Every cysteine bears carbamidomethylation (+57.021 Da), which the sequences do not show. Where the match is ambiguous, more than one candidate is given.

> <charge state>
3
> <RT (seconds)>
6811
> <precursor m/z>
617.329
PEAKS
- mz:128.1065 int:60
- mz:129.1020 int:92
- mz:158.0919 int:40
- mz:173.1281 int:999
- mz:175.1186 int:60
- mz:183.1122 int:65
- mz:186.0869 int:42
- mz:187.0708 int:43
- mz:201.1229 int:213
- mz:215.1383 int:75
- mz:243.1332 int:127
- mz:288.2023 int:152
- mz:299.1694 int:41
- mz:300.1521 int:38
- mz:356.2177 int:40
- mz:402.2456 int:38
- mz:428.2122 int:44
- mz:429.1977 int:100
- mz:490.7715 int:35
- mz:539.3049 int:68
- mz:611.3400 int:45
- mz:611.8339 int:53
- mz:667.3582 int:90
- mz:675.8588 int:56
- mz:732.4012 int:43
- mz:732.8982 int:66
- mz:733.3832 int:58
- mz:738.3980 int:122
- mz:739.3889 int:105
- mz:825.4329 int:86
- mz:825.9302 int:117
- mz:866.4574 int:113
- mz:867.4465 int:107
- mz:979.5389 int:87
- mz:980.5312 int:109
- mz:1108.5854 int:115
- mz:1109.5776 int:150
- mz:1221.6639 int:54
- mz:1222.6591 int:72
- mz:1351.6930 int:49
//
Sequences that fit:
1. TVNALEIELQ[+0.9840]AQHNLR | leaning
2. TVNALEIELQAQ[+0.9840]HNLR | doubtful
Too few site-determining ions to place the modification firmly.
Precursor neutral mass: 1848.965 Da
Annotation (top candidate): y1 175.1186, y2 288.2023, y3 402.2456, y4 539.3049, y5 667.3582, y6 738.3980, y7 867.4465, y8 980.5312, y8++ 490.7715, y9 1109.5776, y10 1222.6591, y10++ 611.8339, y11 1351.6930, y12++ 732.8982, y14++ 825.4329, b2 201.1229, y1-NH3 158.0919, y15-NH3++ 866.4574, b2-H2O 183.1122, a2 173.1281, internal-NA 186.0869, internal-LE-CO 215.1383, internal-LE 243.1332, internal-NAL 299.1694, internal-LEI 356.2177, internal-NALE 428.2122, y14++ isotope 825.9302

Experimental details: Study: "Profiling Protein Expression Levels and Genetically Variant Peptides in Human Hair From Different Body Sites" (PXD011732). The sample was obtained from Homo sapiens. The protein sample was treated with trypsin for digestion. MS instrument: Q Exactive | fragmentation: HCD.